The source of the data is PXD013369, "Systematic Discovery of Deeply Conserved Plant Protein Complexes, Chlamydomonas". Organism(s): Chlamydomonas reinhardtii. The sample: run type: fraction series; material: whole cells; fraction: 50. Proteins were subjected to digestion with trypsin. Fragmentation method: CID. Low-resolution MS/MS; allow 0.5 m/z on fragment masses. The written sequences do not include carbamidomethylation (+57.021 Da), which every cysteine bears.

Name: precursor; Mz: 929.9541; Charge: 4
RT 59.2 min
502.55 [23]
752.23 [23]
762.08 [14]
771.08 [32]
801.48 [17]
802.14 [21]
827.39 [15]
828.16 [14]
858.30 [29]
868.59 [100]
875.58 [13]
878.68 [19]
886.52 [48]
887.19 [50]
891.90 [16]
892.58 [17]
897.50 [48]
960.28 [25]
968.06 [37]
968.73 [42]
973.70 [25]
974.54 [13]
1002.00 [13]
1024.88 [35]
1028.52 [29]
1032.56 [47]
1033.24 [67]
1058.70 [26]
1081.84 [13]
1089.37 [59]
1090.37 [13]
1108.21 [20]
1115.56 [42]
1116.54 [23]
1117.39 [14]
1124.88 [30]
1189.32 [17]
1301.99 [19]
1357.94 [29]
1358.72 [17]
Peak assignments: 875.58: y(7) | 502.55: y(8)++ +K | 752.23: y(13)++ | 801.48: y(14)++ +V | 886.52: y(16)++ +GL | 968.06: y(17)++ +Y | 1032.56: y(18)++ +E | 1089.37: y(19)++ +I | 1124.88: y(20)++ +A | 1189.32: y(21)++ +E | 1301.99: y(23)++ +PQ | 868.59: y(23)+++ | 897.50: b(7) | 1028.52: b(8) +M | 1115.56: b(9) +S | 771.08: b(13)++ | 827.39: b(14)++ +I | 973.70: b(16)++ +EY | 1002.00: b(17)++ +G | 1058.70: b(18)++ +L | 1108.21: b(19)++ +V | 1357.94: b(24)++ | 1116.54: b(9) iso1
Putative IDs:
1. DTDRDFFMSPQEAIEYGLVDAIISKPQM(ox)LQSR: 90%
PTMs: oxidation on M28; Monoisotopic mass: 3715.7862 Da; Bond coverage: 14 of 31; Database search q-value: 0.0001; Organism: Chlamydomonas reinhardtii; Measured neutral mass: 3715.787 Da; Order not shown by the fragments: D1-F7, P10-Q11, D20-S24, P26-R32